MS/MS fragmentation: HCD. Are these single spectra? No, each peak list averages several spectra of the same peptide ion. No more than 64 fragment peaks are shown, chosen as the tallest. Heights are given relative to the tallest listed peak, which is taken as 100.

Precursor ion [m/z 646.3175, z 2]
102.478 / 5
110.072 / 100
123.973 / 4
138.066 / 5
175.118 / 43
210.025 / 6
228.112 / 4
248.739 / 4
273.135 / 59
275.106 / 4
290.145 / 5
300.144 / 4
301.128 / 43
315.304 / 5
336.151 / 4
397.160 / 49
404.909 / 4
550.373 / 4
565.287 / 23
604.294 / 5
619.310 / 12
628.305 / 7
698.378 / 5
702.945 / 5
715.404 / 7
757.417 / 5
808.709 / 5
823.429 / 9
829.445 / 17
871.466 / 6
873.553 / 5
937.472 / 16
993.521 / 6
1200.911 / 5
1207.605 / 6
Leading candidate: HYNPSLK[+162.0528]DR, probability 0.99
Mods: a hexose on K7; Formula: C55H86N16O20; Share of listed intensity explained: 61%
Assignments:
| m/z | ion |
|---|---|
| 110.072 | imm(H) |
| 175.118 | y1 |
| 273.135 | a2 |
| 290.145 | y2 |
| 300.144 | b5^2 |
| 301.128 | b2 |
| 397.160 | b3-H2O |